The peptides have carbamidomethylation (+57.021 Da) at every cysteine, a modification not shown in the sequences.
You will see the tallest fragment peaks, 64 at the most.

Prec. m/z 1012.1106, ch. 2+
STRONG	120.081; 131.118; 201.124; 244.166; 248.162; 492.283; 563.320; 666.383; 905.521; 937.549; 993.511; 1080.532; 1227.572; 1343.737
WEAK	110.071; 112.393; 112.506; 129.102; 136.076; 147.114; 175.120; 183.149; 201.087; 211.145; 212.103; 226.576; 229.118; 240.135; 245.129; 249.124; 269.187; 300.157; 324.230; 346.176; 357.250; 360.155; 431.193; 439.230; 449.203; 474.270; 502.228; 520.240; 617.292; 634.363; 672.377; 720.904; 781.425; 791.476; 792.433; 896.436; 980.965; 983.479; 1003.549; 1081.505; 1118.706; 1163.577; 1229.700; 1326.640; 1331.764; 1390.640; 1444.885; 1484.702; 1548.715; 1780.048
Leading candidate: GVTIAHGGVLPNINPILLPK
Reliability: confident, 99%
PTMs: none
Chemical formula: C94H159N25O24
Monoisotopic mass: 2022.1990 Da
Mass error: +3.8 ppm
Intensity explained: 23%
Cleavages seen: 10 of 19
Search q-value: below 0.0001
Residues whose order the peaks leave open: G1-A5, G7-V9, P11-I13
Peak assignments:
| m/z | ion |
|---|---|
| 147.114 | y(1) +K |
| 244.166 | y(2) +P |
| 357.250 | y(3) +L |
| 1118.706 | y(10) |
| 1444.885 | y(14) |
| 791.476 | y(15)^2+ +H |
| 792.433 | b(9) |
| 905.521 | b(10) +L |
| 1229.700 | b(13) +PNI |
| 1343.737 | b(14) +N |
| 672.377 | b(14)^2+ |
| 720.904 | b(15)^2+ +P |
| 1780.048 | b(18) +ILL |
| 240.135 | b(3)-H2O |
| 129.102 | a(2) |
| 324.230 | int(PIL) |
| 439.230 | int(PNIN) |
| 110.071 | imm. H |

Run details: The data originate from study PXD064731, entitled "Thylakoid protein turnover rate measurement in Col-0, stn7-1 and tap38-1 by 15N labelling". The origin of the sample is Arabidopsis thaliana. The sample: strain: Col-0; genotype: wild type; treatment: 15N metabolic labelling. The peptides come from proteins digested with trypsin. Spectra were recorded on Orbitrap Exploris 240 using HCD fragmentation.